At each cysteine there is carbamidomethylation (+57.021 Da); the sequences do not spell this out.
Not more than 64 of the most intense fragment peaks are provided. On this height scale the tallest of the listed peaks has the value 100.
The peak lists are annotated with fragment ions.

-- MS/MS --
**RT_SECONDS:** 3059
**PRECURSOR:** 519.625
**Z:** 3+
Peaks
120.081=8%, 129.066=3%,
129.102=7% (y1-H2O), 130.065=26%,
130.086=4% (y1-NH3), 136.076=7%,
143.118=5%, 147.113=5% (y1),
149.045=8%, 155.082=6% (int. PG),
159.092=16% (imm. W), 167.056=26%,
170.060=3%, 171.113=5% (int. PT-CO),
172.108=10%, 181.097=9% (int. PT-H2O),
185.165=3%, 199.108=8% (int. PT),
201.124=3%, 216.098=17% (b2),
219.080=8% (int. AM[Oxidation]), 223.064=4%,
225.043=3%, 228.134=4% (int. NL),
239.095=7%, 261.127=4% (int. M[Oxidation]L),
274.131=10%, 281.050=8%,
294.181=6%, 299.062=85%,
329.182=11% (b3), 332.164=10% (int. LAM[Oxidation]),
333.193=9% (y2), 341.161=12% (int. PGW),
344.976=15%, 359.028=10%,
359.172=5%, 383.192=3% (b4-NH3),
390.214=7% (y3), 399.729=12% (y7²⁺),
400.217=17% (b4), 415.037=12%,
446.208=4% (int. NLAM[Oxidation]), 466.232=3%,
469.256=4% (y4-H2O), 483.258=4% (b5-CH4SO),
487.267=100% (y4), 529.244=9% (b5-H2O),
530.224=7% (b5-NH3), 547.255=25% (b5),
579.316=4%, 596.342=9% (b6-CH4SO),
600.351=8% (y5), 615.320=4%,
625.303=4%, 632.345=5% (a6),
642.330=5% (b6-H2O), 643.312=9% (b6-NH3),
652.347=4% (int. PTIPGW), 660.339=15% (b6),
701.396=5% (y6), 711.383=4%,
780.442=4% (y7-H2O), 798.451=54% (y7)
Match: TNLAM[Oxidation]LVPTIPGWK
Estimated probability: 99%
Calculated monoisotopic mass: 1555.8432 Da; Bond coverage: 12 of 13; Protein: Phosphoenolpyruvate carboxykinase [GTP] (pckG, L7VR03); Protein positions: 271-284; Taxon: Thermoclostridium stercorarium

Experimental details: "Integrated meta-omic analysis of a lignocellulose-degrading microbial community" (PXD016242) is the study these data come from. Recorded for this sample: organism: SEM1b microbial consortium (Ruminiclostridium thermocellum, Coprothermobacter proteolyticus, Methanothermobacter thermautotrophicus and others); material: cells from culture; medium: spruce cellulose medium; time: 38 h. The protease used was trypsin. Fragment spectra were generated by HCD and measured on Q Exactive.